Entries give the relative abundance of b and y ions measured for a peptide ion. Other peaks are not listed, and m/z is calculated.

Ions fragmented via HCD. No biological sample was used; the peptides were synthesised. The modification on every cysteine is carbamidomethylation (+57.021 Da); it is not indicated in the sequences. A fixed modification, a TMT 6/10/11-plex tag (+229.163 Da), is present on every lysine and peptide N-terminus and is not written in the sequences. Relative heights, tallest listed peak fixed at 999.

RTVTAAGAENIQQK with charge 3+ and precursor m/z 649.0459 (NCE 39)
MZ 244.1631 INT 30 = b2++
MZ 344.2212 INT 20 = b4++
MZ 376.2757 INT 490 = y1
MZ 379.7397 INT 80 = b5++
MZ 386.2713 INT 40 = b1
MZ 415.2583 INT 120 = b6++
MZ 443.7690 INT 320 = b7++
MZ 479.2876 INT 280 = b8++
MZ 487.3190 INT 180 = b2
MZ 504.3343 INT 609 = y2
MZ 543.8089 INT 699 = b9++
MZ 586.3874 INT 20 = b3
MZ 600.8303 INT 999 = b10++
MZ 632.3929 INT 659 = y3
MZ 657.3724 INT 180 = b11++
MZ 687.4351 INT 20 = b4
MZ 721.4017 INT 70 = b12++
MZ 745.4769 INT 110 = y4
MZ 758.4722 INT 40 = b5
MZ 785.4310 INT 20 = b13++
MZ 829.5093 INT 50 = b6
MZ 859.5199 INT 90 = y5
MZ 886.5308 INT 130 = b7
MZ 957.5679 INT 100 = b8
MZ 988.5625 INT 20 = y6
MZ 1059.5996 INT 40 = y7
MZ 1086.6105 INT 110 = b9
MZ 1200.6534 INT 160 = b10

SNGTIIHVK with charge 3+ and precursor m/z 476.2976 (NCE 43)
MZ 306.7052 INT 200 = y3++
MZ 317.2022 INT 90 = b1
MZ 376.2757 INT 939 = y1
MZ 431.2452 INT 100 = b2
MZ 475.3441 INT 789 = y2
MZ 476.7743 INT 10 = b7++
MZ 488.2666 INT 280 = b3
MZ 589.3143 INT 999 = b4
MZ 612.4031 INT 270 = y3
MZ 702.3984 INT 390 = b5
MZ 725.4871 INT 40 = y4
MZ 815.4824 INT 100 = b6

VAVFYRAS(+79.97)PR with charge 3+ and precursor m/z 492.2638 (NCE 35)
MZ 175.1190 INT 210 = y1
MZ 272.1717 INT 999 = y2
MZ 329.2386 INT 70 = b1
MZ 400.2757 INT 150 = b2
MZ 483.2921 INT 340 = b6++
MZ 499.3441 INT 220 = b3
MZ 518.8107 INT 90 = b7++
MZ 646.4125 INT 130 = b4
MZ 809.4759 INT 30 = b5

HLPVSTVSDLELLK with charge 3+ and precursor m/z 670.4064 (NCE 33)
MZ 289.1866 INT 70 = b3++
MZ 338.7208 INT 270 = b4++
MZ 367.2291 INT 90 = b1
MZ 376.2757 INT 879 = y1
MZ 382.2368 INT 50 = b5++
MZ 432.7607 INT 170 = b6++
MZ 480.3132 INT 380 = b2
MZ 482.2949 INT 80 = b7++
MZ 489.3598 INT 879 = y2
MZ 525.8109 INT 100 = b8++
MZ 577.3660 INT 10 = b3
MZ 583.3243 INT 999 = b9++
MZ 602.4438 INT 569 = y3
MZ 639.8664 INT 180 = b10++
MZ 676.4344 INT 210 = b4
MZ 704.3877 INT 310 = b11++
MZ 731.4865 INT 420 = y4
MZ 760.9297 INT 20 = b12++
MZ 763.4664 INT 80 = b5
MZ 844.5705 INT 100 = y5
MZ 864.5141 INT 90 = b6
MZ 959.5975 INT 70 = y6
MZ 963.5825 INT 80 = b7
MZ 1046.6295 INT 160 = y7
MZ 1050.6145 INT 30 = b8
MZ 1145.6979 INT 20 = y8
MZ 1165.6415 INT 130 = b9
MZ 1278.7255 INT 10 = b10
MZ 1407.7681 INT 20 = b11

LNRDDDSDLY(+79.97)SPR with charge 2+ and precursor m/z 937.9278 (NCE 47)
MZ 175.1190 INT 919 = y1
MZ 272.1717 INT 959 = y2
MZ 343.2543 INT 609 = b1
MZ 359.2037 INT 280 = y3
MZ 457.2972 INT 340 = b2
MZ 479.7432 INT 390 = b6++
MZ 523.2592 INT 60 = b7++
MZ 580.7727 INT 999 = b8++
MZ 602.2334 INT 130 = y4
MZ 613.3983 INT 180 = b3
MZ 637.3147 INT 60 = b9++
MZ 715.3174 INT 739 = y5
MZ 728.4252 INT 210 = b4
MZ 843.4522 INT 330 = b5
MZ 917.3765 INT 230 = y7
MZ 958.4791 INT 330 = b6
MZ 1032.4034 INT 110 = y8
MZ 1147.4303 INT 80 = y9
MZ 1160.5381 INT 390 = b8

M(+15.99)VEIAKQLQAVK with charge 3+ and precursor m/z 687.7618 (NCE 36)
MZ 376.2757 INT 999 = y1
MZ 377.2056 INT 270 = b1
MZ 475.3441 INT 430 = y2
MZ 476.2740 INT 70 = b2
MZ 546.3813 INT 679 = y3
MZ 573.8515 INT 190 = b6++
MZ 605.3166 INT 100 = b3
MZ 636.9238 INT 300 = y7++
MZ 637.8808 INT 270 = b7++
MZ 672.4424 INT 370 = y8++
MZ 674.4398 INT 599 = y4
MZ 694.4228 INT 230 = b8++
MZ 718.4007 INT 80 = b4
MZ 728.9844 INT 400 = y9++
MZ 758.4521 INT 250 = b9++
MZ 787.5239 INT 440 = y5
MZ 789.4378 INT 60 = b5
MZ 793.5057 INT 390 = y10++
MZ 843.0399 INT 569 = y11++
MZ 915.5825 INT 280 = y6
MZ 1146.6957 INT 20 = b6
MZ 1272.8403 INT 30 = y7
MZ 1343.8774 INT 30 = y8

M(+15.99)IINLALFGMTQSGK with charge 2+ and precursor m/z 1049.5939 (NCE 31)
MZ 376.2757 INT 310 = y1
MZ 377.2056 INT 310 = b1
MZ 433.2972 INT 260 = y2
MZ 490.2897 INT 220 = b2
MZ 520.3292 INT 280 = y3
MZ 603.3737 INT 340 = b3
MZ 648.3878 INT 140 = y4
MZ 717.4167 INT 260 = b4
MZ 749.4355 INT 390 = y5
MZ 830.5007 INT 240 = b5
MZ 880.4760 INT 210 = y6
MZ 901.5378 INT 360 = b6
MZ 937.4974 INT 999 = y7
MZ 1014.6219 INT 330 = b7
MZ 1084.5658 INT 779 = y8
MZ 1161.6903 INT 290 = b8
MZ 1197.6499 INT 559 = y9
MZ 1268.6870 INT 699 = y10
MZ 1381.7711 INT 180 = y11
MZ 1495.8140 INT 659 = y12
MZ 1608.8981 INT 200 = y13
MZ 1721.9822 INT 130 = y14

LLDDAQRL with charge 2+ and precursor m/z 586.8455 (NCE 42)
MZ 132.1019 INT 60 = y1
MZ 288.2030 INT 70 = y2
MZ 343.2543 INT 400 = b1
MZ 416.2616 INT 40 = y3
MZ 456.3383 INT 210 = b2
MZ 487.2987 INT 669 = y4
MZ 521.2982 INT 70 = b7++
MZ 571.3653 INT 440 = b3
MZ 602.3256 INT 360 = y5
MZ 686.3922 INT 999 = b4
MZ 717.3526 INT 160 = y6
MZ 757.4293 INT 250 = b5
MZ 830.4366 INT 160 = y7
MZ 885.4879 INT 120 = b6

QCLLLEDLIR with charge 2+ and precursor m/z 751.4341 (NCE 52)
MZ 175.1190 INT 999 = y1
MZ 288.2030 INT 120 = y2
MZ 358.2288 INT 569 = b1
MZ 401.2871 INT 390 = y3
MZ 516.3140 INT 80 = y4
MZ 518.2595 INT 859 = b2
MZ 631.3435 INT 519 = b3
MZ 744.4276 INT 260 = b4
MZ 758.4407 INT 20 = y6
MZ 857.5116 INT 40 = b5
MZ 871.5247 INT 10 = y7
MZ 986.5542 INT 20 = b6
MZ 1101.5812 INT 30 = b7

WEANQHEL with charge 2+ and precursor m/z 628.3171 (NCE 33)
MZ 132.1019 INT 10 = y1
MZ 261.1445 INT 20 = y2
MZ 398.2034 INT 270 = y3
MZ 416.2495 INT 60 = b1
MZ 498.2485 INT 679 = b6++
MZ 526.2620 INT 20 = y4
MZ 545.2921 INT 130 = b2
MZ 562.7698 INT 999 = b7++
MZ 616.3292 INT 150 = b3
MZ 640.3049 INT 10 = y5
MZ 711.3420 INT 30 = y6
MZ 730.3721 INT 280 = b4
MZ 840.3846 INT 20 = y7
MZ 858.4307 INT 939 = b5
MZ 995.4896 INT 40 = b6